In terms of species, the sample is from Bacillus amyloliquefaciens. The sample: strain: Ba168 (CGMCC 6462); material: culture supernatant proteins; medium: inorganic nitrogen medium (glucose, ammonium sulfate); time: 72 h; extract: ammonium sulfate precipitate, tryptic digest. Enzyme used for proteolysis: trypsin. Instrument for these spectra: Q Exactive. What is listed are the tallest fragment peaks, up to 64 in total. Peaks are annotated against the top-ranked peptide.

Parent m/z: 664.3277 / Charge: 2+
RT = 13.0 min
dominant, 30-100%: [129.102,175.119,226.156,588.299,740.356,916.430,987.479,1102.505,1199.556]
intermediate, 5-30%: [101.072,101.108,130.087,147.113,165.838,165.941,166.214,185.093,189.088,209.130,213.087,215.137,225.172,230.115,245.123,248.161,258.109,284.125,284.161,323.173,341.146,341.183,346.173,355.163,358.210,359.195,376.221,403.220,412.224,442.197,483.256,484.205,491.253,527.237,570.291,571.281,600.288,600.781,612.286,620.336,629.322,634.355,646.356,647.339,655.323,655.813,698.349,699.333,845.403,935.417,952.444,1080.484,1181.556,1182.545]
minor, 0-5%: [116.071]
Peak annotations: 147.113 y1+ +K | 248.161 y2+ +T | 376.221 y3+ +Q | 491.253 y4+ +D | 588.299 y5+ +P | 845.403 y7+ +EQ | 916.430 y8+ +A | 987.479 y9+ +A | 1102.505 y10+ +D | 1199.556 y11+ +P | 600.288 y11++ | 226.156 b2+ +KP | 341.183 b3+ +D | 412.224 b4+ +A | 483.256 b5+ +A | 740.356 b7+ +EQ | 952.444 b9+ +PD | 1080.484 b10+ +Q | 1181.556 b11+ +T | 129.102 y1-H2O+ | 130.087 y1-NH3+ | 358.210 y3-H2O+ | 359.195 y3-NH3+ | 570.291 y5-H2O+ | 571.281 y5-NH3+ | 698.349 y6-H2O+ | 699.333 y6-NH3+ | 1182.545 y11-NH3+ | 209.130 b2-NH3+ | 323.173 b3-H2O+ | 935.417 b9-NH3+ | 101.108 a1+ | 655.323 prec-H2O++ | 655.813 prec-NH3++ | 185.093 PD-CO internal | 213.087 PD internal | 230.115 QT internal | 258.109 EQ internal | 284.125 PDA internal | 341.146 QPD internal | 355.163 EQP internal | 442.197 PDQT internal | 484.205 PDAAE internal | 101.072 Q immonium
Assignment: KPDAAEQPDQTK (very strong, 99%)
Chemical formula: C55H90N16O22
Matched intensity: 77%
Species: Bacillus amyloliquefaciens
Precursor neutral mass: 1326.641 Da